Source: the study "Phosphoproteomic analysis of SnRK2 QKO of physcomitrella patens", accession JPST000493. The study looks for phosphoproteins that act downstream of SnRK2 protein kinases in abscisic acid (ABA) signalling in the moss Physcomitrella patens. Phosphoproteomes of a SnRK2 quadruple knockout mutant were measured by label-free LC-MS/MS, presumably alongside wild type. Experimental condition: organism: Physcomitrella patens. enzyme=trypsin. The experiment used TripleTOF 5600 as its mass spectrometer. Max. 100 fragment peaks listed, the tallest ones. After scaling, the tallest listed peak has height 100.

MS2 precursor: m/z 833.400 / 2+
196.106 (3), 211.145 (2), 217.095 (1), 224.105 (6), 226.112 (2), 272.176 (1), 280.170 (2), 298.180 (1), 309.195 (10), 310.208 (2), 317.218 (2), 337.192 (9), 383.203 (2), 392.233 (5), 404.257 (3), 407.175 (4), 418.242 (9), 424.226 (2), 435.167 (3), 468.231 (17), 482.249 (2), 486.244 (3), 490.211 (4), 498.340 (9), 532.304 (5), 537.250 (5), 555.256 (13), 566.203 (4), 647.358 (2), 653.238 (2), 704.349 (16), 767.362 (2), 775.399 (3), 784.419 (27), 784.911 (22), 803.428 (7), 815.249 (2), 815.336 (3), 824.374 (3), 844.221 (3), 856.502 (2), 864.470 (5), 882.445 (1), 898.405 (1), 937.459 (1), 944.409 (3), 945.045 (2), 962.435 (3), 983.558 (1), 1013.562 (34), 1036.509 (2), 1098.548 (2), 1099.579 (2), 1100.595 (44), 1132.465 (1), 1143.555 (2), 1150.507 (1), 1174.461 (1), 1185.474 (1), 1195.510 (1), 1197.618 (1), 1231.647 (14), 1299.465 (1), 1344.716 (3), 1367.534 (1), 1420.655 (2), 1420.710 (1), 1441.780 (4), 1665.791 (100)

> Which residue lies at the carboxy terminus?
It is lysine (K).

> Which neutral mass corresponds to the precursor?
1664.785 Da, found by subtracting 1.00728 from the m/z and multiplying the difference by 2.

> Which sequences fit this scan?
GS(+79.97)PLMSPLVGDQSGIK
Conf.: very high, 99%

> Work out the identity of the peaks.
211.145 internal PL, 224.105 b3-H3PO4, 317.218 y3, 337.192 b4-H3PO4, 404.257 y4, 435.167 b4, 468.231 b5-H3PO4, 532.304 y5, 555.256 b6-H3PO4, 566.203 b5, 653.238 b6, 704.349 y7, 784.419 p-H3PO4(2+), 803.428 y8, 864.470 b9-H3PO4, 962.435 b9, 1013.562 y10, 1036.509 b11-H3PO4, 1100.595 y11, 1231.647 y12, 1344.716 y13, 1441.780 y14, 1665.791 p